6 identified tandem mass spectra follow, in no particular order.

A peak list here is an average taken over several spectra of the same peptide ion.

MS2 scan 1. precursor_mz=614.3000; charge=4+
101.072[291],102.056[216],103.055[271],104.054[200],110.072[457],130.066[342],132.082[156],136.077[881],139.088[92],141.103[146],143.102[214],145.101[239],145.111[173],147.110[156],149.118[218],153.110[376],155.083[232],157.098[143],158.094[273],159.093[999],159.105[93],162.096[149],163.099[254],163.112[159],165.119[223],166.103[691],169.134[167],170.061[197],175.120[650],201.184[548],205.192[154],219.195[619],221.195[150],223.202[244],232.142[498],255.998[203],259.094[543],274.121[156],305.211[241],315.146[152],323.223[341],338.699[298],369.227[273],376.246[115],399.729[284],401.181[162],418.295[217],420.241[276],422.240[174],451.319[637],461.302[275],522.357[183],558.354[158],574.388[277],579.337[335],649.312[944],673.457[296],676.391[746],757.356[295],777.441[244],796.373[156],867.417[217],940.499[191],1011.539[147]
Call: (itraq8)-DNDFAFDWQAYTPPVAHR
P(correct): 0.99
Other contenders: none
Protein's organism: Escherichia coli | Residues the ladder does not order: N2-D3, F6-Q9, P14-H17
Assignments: {"imm W": 159.093, "b3": 649.312, "imm Y": 136.077, "y6": 676.391, "y1": 175.120, "imm H": 110.072, "y5": 579.337, "y6(2+)": 338.699, "imm Q": 101.072, "b1": 420.241, "y1-17": 158.094, "y7": 777.441, "tag ion": 305.211, "b5": 867.417, "y8": 940.499, "b4": 796.373, "y9": 1011.539}

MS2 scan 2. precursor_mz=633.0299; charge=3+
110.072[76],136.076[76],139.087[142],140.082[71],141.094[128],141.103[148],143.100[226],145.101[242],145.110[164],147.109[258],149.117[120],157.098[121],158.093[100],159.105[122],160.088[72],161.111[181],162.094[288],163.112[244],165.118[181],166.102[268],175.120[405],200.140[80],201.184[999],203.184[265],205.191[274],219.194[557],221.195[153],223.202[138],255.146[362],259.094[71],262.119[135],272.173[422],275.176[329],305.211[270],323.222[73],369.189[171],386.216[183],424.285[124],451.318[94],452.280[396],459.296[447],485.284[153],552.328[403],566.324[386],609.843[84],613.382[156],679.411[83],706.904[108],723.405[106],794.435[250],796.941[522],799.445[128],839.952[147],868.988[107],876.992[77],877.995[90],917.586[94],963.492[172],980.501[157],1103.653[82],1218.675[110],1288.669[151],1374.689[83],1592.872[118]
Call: (itraq8)-FNIDADK(itraq8)VNPR
P(correct): 0.99
Other contenders: none
Protein's organism: Escherichia coli | Residues the ladder does not order: A5-D6
Assignments: {"y5(2+)": 459.296, "y2": 272.173, "y1": 175.120, "y7(2+)": 552.328, "b1": 452.280, "b2": 566.324, "y2-17": 255.146, "tag ion": 305.211, "b4": 794.435, "y3": 386.216, "y3-17": 369.189, "b6": 980.501, "y4": 485.284, "a1": 424.285, "y8": 1218.675, "b7(2+)": 706.904, "y10(2+)": 723.405, "y1-17": 158.093, "y5": 917.586, "y8(2+)": 609.843, "b3": 679.411, "y7": 1103.653}

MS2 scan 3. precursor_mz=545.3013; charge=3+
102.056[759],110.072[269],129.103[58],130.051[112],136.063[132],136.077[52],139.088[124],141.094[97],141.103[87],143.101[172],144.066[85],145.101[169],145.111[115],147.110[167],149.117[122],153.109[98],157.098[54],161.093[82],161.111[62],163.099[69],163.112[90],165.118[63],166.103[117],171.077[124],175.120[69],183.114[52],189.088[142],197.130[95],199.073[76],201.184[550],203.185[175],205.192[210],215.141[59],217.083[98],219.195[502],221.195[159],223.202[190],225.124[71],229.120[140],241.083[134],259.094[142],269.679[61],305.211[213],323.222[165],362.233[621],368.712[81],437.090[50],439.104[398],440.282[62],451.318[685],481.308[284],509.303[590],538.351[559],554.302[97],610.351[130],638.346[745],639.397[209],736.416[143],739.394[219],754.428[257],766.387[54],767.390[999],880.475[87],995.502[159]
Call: (itraq8)-GFEELDTSK(itraq8)
P(correct): 0.99
Other contenders: none
Protein's organism: Escherichia coli | Residues the ladder does not order: none
Assignments: {"b4": 767.390, "imm E": 102.056, "b3": 638.346, "y1": 451.318, "b1": 362.233, "b2": 509.303, "y2": 538.351, "a2": 481.308, "y4": 754.428, "a4": 739.394, "tag ion": 305.211, "y3": 639.397, "b6": 995.502, "y4-18": 736.416, "internal-TS": 189.088, "internal-EE": 259.094, "internal-LD": 229.120, "internal-EE-18": 241.083, "a3": 610.351, "internal-TS-18": 171.077, "internal-DT": 217.083, "y7-18(2+)": 554.302, "b5": 880.475, "internal-TS-28": 161.093, "y4-18(2+)": 368.712, "internal-DT-18": 199.073, "y2(2+)": 269.679}

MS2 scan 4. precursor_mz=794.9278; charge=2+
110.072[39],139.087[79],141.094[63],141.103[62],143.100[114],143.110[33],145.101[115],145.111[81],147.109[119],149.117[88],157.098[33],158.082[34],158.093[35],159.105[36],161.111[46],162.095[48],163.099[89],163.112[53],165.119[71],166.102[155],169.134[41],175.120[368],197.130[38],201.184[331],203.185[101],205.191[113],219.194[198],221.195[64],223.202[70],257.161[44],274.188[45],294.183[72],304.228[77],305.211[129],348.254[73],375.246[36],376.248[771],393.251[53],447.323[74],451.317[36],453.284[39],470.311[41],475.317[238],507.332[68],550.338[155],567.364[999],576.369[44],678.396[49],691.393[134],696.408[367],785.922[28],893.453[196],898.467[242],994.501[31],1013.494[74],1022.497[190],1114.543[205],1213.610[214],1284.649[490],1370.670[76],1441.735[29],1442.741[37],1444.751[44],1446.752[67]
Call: (itraq8)-AVTDSDEPPVVR
P(correct): 0.99
Other contenders: none
Protein's organism: Escherichia coli | Residues the ladder does not order: S5-D6, P9-V10
Assignments: {"y5": 567.364, "b1": 376.248, "y1": 175.120, "y6": 696.408, "y8": 898.467, "b2": 475.317, "y11": 1213.610, "y10": 1114.543, "b6": 893.453, "b7": 1022.497, "y5-17": 550.338, "b4": 691.393, "tag ion": 305.211, "y9": 1013.494, "a2": 447.323, "a1": 348.254, "internal-PPV": 294.183, "internal-PPVV": 393.251, "y6-18": 678.396, "y2": 274.188, "b3": 576.369, "y2-17": 257.161, "internal-PV-28": 169.134, "y4": 470.311, "y4-17": 453.284, "internal-PV": 197.130, "y1-17": 158.093, "a7": 994.501, "p-18(2+)": 785.922}

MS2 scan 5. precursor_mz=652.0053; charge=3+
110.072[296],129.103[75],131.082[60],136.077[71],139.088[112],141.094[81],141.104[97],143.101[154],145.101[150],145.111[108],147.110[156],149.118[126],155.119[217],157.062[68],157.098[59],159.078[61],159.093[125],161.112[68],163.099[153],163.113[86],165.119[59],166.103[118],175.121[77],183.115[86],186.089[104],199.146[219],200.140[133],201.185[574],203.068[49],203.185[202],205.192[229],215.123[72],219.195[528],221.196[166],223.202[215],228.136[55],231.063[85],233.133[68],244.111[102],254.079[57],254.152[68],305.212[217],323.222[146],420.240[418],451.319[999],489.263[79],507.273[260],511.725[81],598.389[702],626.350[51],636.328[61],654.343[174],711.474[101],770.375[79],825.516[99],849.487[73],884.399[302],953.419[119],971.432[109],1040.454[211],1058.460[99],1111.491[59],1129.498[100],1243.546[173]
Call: (itraq8)-DSFDDSSANLFK(itraq8)
P(correct): 0.99
Other contenders: none
Protein's organism: Escherichia coli | Residues the ladder does not order: none
Assignments: {"y1": 451.319, "y2": 598.389, "b1": 420.240, "b5": 884.399, "b2": 507.273, "tag ion": 305.212, "b7-18": 1040.454, "b3": 654.343, "b9": 1243.546, "b6-18": 953.419, "b6": 971.432, "y3": 711.474, "b8": 1129.498, "y4": 825.516, "b7": 1058.460, "b2-18": 489.263, "b3-18": 636.328, "b8-18": 1111.491, "a3": 626.350}

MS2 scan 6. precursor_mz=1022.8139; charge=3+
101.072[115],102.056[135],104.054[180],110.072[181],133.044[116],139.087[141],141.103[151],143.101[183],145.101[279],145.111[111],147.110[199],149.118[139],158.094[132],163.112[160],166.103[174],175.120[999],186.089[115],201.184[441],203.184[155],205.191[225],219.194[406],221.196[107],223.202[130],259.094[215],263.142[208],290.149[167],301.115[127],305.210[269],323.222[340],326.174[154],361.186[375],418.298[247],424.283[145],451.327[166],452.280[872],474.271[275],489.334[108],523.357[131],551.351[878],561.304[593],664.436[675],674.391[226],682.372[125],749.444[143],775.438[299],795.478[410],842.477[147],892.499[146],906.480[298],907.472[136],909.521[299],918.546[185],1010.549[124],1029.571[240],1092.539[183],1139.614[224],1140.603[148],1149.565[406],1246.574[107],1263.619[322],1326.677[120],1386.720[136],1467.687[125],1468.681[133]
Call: (itraq8)-FVLMNTEGQDC(cam)GFNGGEMTLSLADR
P(correct): 0.99
Other contenders: none
Protein's organism: Escherichia coli | Residues the ladder does not order: T6-E7, G8-C11, G12-F13, G16-E17
Assignments: {"y1": 175.120, "b2": 551.351, "b1": 452.280, "b3": 664.436, "y5": 561.304, "b4": 795.478, "y11": 1149.565, "y3": 361.186, "y12": 1263.619, "y7": 775.438, "b5": 909.521, "y8": 906.480, "y4": 474.271, "tag ion": 305.210, "y6": 674.391, "b7": 1139.614, "y10": 1092.539, "imm M": 104.054, "y2": 290.149, "b7+i": 1140.603, "b5-17": 892.499, "a1": 424.283, "y8+i": 907.472, "imm E": 102.056, "y14+i": 1468.681, "y1-17": 158.094, "a2": 523.357, "internal-GQD": 301.115, "y14": 1467.687, "imm C(cam)": 133.044, "internal-GQ": 186.089, "imm Q": 101.072, "y12-17": 1246.574}

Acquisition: This sample is of Escherichia coli origin. The fragments were produced by HCD.